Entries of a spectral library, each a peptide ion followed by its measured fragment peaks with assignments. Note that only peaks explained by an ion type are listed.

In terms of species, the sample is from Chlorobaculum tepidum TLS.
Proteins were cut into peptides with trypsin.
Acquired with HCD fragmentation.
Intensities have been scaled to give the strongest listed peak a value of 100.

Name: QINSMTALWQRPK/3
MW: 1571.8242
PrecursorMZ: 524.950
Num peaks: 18
214.155 22 a2
225.123 8 b2-NH3
244.165 12 y2
357.704 8 y5++
400.267 20 y3
425.214 13 b4-H2O
500.290 11 y8++
500.792 13 y8++ 13C
518.944 9 precursor-H2O+++
528.325 57 y4
609.325 12 y10++
666.347 11 y11++
714.404 100 y5
728.340 20 b7-H2O
827.490 39 y6
841.425 11 b8-H2O
898.525 30 y7
999.572 24 y8
Confidence: almost certain

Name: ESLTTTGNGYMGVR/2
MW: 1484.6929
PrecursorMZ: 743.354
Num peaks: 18
189.087 11 a2
199.071 21 b2-H2O
201.123 6 SL internal
215.139 7 LT internal
217.082 20 b2
312.155 26 b3-H2O
331.209 15 y3
413.203 16 b4-H2O
462.246 10 y4
625.314 10 y5
682.335 29 y6
796.376 23 y7
853.398 96 y8
937.420 11 y9-NH3
954.445 97 y9
1038.464 7 y10-NH3
1055.493 100 y10
1156.540 77 y11
Confidence: almost certain

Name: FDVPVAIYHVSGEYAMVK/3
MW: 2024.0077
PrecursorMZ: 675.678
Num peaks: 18
235.107 51 a2
246.181 17 y2
263.102 100 b2
268.165 59 PVA internal
381.249 16 PVAI internal
555.288 14 y15+++
560.776 16 y10++
642.309 11 y11++
681.372 19 PVAIYH internal
734.367 21 y13++
783.904 9 y14++
784.403 11 y14++ 13C
797.385 10 y7
832.429 54 y15++
884.418 61 y8
983.485 40 y9
1120.544 36 y10
1283.608 45 y11
Confidence: almost certain

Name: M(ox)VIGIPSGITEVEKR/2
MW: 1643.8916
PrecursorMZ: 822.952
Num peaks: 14
213.160 4 VI internal
219.116 27 a2
247.111 22 b2
268.164 4 GIP internal
303.214 10 y2
353.218 9 b4-CH4SO
355.196 4 GIPS internal
360.195 12 b3
417.217 17 b4
558.306 9 y10++
761.418 5 y6
1115.604 100 y10
1285.705 17 y12
1286.716 21 y12 13C
Confidence: almost certain

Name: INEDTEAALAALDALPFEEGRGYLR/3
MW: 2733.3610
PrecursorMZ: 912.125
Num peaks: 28
211.107 11 b2-NH3
216.097 11 NE-CO internal
217.133 22 PF-CO internal
228.134 24 b2
244.092 16 NE internal
245.128 18 PF internal
256.166 11 AAL internal
359.121 14 NED internal
371.191 9 AALD internal
508.286 14 y4
612.311 30 y10++
668.854 8 y11++
704.373 100 y12++
850.459 9 y7
853.947 28 y15++
889.463 49 y16++
946.007 57 y17++
981.525 29 y18++
1017.042 45 y19++
1072.564 9 y20-H2O++
1081.564 31 y20++
1132.088 43 y21++
1189.599 23 y22++
1206.592 38 y10-NH3
1223.615 20 y10
1254.119 20 y23++
1407.738 13 y12
1505.737 8 y13-NH3
Confidence: almost certain

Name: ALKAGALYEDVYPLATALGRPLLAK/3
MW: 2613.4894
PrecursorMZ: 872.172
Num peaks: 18
201.123 14 y2-NH3
282.181 13 PLA internal
324.228 15 PLL internal
384.260 15 b4
408.140 17 YED internal
441.282 23 b5
625.400 14 b7
660.920 24 y13++
754.492 26 y7
867.576 20 y8
938.618 23 y9
1032.537 26 b10
1039.657 42 y10
1110.698 39 y11
1131.611 17 b11
1223.781 23 y12
1320.834 100 y13
1483.901 17 y14
Confidence: almost certain